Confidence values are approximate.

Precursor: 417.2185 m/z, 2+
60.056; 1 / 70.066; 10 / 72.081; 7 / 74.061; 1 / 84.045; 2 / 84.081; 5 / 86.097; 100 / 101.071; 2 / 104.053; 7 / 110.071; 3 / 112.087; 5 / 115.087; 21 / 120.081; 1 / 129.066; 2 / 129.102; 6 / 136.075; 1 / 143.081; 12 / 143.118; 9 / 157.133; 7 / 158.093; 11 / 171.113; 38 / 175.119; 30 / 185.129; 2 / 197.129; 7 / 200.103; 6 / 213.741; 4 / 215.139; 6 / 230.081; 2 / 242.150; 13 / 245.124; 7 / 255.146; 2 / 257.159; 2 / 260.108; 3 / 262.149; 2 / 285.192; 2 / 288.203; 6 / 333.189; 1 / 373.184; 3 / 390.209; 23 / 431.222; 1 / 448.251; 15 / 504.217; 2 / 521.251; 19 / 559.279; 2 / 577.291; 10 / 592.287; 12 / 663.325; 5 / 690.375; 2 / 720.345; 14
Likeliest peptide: LGAAMGASR, 99%
Modified residues: none; Error: -0.1 ppm; Matched intensity: 76%; Cleavages seen: 8 of 8; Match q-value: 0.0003; Residues the ladder does not order: none
Annotated peaks: 86.097 [imm L/I], 101.071 [internal GA-CO], 104.053 [imm M], 112.087 [imm R-NH3], 115.087 [internal AA-CO], 129.066 [internal GA], 143.081 [internal AA], 143.118 [a2], 158.093 [y1-NH3], 171.113 [b2], 175.119 [y1], 200.103 [internal GAA], 242.150 [b3], 245.124 [y2-NH3], 260.108 [internal AMG], 262.149 [y2], 333.189 [y3], 373.184 [y4-NH3], 390.209 [y4], 521.251 [y5], 592.287 [y6], 663.325 [y7], 720.345 [y8]

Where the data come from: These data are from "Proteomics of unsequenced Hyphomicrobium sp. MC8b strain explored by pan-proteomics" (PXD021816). The sample was sourced from Hyphomicrobium sp. MC8b. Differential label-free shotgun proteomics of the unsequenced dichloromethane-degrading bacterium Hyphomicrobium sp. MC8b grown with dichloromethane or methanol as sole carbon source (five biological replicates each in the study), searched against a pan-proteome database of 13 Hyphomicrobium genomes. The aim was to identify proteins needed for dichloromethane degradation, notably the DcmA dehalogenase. Sample conditions: strain: MC8b; material: cells; medium: mineral minimal medium; time: exponential phase; genome: PRJEB40967. The protease here was trypsin. The data come from Q Exactive HF.